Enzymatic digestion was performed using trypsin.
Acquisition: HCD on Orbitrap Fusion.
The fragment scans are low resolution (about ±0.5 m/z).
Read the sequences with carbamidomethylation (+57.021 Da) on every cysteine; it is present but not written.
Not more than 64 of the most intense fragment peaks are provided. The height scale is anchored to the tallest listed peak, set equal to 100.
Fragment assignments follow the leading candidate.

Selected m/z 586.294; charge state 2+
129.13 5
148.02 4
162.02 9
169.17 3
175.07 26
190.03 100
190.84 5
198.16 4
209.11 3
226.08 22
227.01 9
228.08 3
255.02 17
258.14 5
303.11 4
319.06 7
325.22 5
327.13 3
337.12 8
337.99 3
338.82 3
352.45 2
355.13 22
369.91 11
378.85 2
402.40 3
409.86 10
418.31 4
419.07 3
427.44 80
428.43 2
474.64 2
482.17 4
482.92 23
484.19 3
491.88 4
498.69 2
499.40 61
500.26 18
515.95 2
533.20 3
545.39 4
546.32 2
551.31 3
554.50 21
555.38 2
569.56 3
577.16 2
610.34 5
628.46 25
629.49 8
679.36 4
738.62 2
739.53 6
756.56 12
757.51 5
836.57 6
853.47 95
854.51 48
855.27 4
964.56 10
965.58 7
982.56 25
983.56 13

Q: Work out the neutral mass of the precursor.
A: It is 1170.573 Da, since (m/z − 1.00728) × 2 gives that value.

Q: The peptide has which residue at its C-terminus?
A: R = arginine.

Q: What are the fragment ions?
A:
175.07 y1
303.11 y2
402.40 y3
499.40 y4
628.46 y5
756.56 y6
378.85 y6++
853.47 y7
427.44 y7++
982.56 y8
491.88 y8++
190.03 b1
319.06 b2
610.34 y5-H2O
369.91 y6-H2O++
964.56 y8-H2O
482.92 y8-H2O++
162.02 a1
500.26 y4 M+1
629.49 y5 M+1
757.51 y6 M+1
854.51 y7 M+1
983.56 y8 M+1

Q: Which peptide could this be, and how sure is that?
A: [Acetyl]-M[Oxidation]EPQEPVKR [secure]

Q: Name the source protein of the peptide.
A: Solute carrier family 2, facilitated glucose transporter member 5 (A0A8D1G8U0), residues 1 to 9 (not unique: other genes encoding it, 4).

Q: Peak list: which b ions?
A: b1 and b2.

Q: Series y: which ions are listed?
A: y1, y2, y3, y4, y5, y6, y7 and y8.